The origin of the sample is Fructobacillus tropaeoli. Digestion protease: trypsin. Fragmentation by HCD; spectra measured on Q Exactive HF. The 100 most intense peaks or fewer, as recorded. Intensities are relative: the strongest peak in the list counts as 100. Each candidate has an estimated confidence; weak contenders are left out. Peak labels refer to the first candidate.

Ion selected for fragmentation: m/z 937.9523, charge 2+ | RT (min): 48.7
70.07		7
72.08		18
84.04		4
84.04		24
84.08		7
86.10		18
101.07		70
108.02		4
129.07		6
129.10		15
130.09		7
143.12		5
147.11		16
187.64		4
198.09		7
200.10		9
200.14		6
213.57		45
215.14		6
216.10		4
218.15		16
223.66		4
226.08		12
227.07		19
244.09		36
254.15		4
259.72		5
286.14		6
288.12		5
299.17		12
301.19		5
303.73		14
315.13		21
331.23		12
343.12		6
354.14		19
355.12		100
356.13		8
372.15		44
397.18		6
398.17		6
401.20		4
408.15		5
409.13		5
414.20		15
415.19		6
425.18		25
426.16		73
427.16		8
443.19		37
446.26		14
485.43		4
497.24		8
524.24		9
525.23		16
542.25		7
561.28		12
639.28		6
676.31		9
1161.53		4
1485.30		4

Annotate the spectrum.
147.11 y1+, 218.15 y2+, 331.23 y3+, 446.26 y4+, 561.28 y5+, 676.31 y6+, 244.09 b2+, 372.15 b3+, 443.19 b4+, 129.10 y1-H2O+, 130.09 y1-NH3+, 200.14 y2-H2O+, 226.08 b2-H2O+, 227.07 b2-NH3+, 354.14 b3-H2O+, 355.12 b3-NH3+, 425.18 b4-H2O+, 426.16 b4-NH3+, 524.24 b5-H2O+, 525.23 b5-NH3+, 639.28 b6-H2O+, 101.07 a1+, 216.10 a2+, 415.19 a4+, 200.10 internal QA, 215.14 internal TL, 286.14 internal AVD, 288.12 internal DAT, 299.17 internal QAV, 315.13 internal DQA, 401.20 internal DATL, 414.20 internal DQAV, 72.08 immonium V, 84.04 immonium Q-NH3, 84.08 immonium K-NH3, 86.10 immonium L/I, 356.13 b3-NH3+ isotope, 427.16 b4-NH3+ isotope

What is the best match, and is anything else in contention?
1. QDQAVDATLTGVDDDLAK	firm, 99%